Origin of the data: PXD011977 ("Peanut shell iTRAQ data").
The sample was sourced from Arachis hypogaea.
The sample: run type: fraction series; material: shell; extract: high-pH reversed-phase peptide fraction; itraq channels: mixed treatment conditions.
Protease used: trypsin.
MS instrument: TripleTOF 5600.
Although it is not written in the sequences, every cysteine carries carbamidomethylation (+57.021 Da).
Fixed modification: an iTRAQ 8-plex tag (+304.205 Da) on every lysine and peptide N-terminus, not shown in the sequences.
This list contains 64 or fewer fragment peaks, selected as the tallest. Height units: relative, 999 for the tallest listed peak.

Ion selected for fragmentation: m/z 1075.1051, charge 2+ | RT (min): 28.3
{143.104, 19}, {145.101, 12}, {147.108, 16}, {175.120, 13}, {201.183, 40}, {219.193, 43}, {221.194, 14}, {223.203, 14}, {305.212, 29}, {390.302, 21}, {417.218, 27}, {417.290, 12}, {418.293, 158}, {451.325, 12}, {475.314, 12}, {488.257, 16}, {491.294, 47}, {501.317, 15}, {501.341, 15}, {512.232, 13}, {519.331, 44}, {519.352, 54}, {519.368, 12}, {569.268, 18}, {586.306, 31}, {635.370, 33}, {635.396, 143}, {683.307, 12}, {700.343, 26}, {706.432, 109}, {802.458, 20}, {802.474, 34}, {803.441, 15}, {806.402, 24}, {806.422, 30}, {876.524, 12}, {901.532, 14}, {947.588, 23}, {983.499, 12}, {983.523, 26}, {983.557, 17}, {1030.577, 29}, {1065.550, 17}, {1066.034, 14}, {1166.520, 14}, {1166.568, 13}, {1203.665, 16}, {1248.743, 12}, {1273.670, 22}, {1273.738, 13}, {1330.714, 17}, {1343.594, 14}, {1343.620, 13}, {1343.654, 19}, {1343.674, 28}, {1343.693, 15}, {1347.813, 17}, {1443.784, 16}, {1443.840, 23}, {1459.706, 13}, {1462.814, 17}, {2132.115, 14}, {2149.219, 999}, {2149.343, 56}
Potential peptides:
- ITPADVETAAGIAPSK (90%)
PTMs: only the fixed ones | Formula: C81[13C]14H161N23[15N]2O30 | Intensity explained: 64% | Backbone bonds with an ion: 12 of 15 | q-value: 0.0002 | Measured neutral mass: 2148.196 Da | Order taken from the database: P3-A4, T8-A9, P14-S15
Fragment annotation: cleaved tag at 305.212, a1 at 390.302, b1 at 418.293, y1 at 451.325, b2-18 at 501.341, int(PADVE) at 512.232, b2 at 519.352, y3 at 635.396, y4 at 706.432, b5 at 802.458, b6 at 901.532, y7 at 947.588, b7 at 1030.577, b10 at 1273.670, b11 at 1330.714, b12 at 1443.784, y12 at 1462.814, precursor at 2149.219